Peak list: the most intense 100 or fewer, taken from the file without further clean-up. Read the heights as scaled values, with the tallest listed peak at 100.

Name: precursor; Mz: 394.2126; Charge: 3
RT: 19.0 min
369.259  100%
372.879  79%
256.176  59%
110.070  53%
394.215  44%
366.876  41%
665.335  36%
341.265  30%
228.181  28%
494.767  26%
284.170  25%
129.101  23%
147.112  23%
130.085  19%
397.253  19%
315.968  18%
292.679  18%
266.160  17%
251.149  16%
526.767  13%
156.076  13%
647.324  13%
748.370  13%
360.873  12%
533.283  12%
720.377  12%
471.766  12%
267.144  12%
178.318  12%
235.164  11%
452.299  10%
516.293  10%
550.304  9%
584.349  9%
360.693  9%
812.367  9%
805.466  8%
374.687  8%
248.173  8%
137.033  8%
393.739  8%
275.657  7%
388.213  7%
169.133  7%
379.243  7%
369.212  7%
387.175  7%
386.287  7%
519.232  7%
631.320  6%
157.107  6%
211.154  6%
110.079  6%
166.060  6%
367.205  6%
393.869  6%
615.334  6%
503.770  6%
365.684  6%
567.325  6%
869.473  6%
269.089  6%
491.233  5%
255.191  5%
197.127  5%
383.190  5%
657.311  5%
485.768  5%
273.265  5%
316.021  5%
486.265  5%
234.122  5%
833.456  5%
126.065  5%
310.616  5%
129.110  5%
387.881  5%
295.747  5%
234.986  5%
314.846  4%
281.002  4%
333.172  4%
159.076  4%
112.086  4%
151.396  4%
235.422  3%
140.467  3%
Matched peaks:
ion	m/z
y1	147.11
y2	284.17
y3	397.25
y4	550.30
y4^2	275.66
y5	665.34
y5^2	333.17
y6	812.37
b2	256.18
b3	369.26
b4	516.29
b5	631.32
y1-H2O	129.10
y1-NH3	130.09
y2-H2O	266.16
y2-NH3	267.14
y3-H2O	379.24
y4-NH3	533.28
y5-H2O	647.32
y6-CH4SO	748.37
b4-CH4SO	452.30
b5-CH4SO	567.33
b6-CH4SO	720.38
b7-CH4SO	833.46
a2	228.18
a3	341.27
precursor-CH4SO^3	372.88
int(IH)	251.15
int(DH(ox))	269.09
int(DH(ox)IH)	519.23
imm H	110.07
imm R-NH3	112.09
Putative IDs:
1. RVLM(ox)DH(ox)IHK: good, 90%
Formula: C50H85N17O14S
Calculated monoisotopic mass: 1179.6183 Da
Mass error: -1.9 ppm
Bond coverage: 7 of 8
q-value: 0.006
Neutral mass: 1179.616 Da
Residues whose order the peaks leave open: R1-V2

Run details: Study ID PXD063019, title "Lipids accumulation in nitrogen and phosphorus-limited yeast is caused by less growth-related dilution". Organisms in this study: Yarrowia lipolytica and Rhodotorula toruloides. Recorded for this sample: strain: IFO0880; material: cells; method: label-free data-dependent acquisition, Orbitrap Fusion Lumos. Proteolysis: trypsin. The experiment used HCD for fragmentation.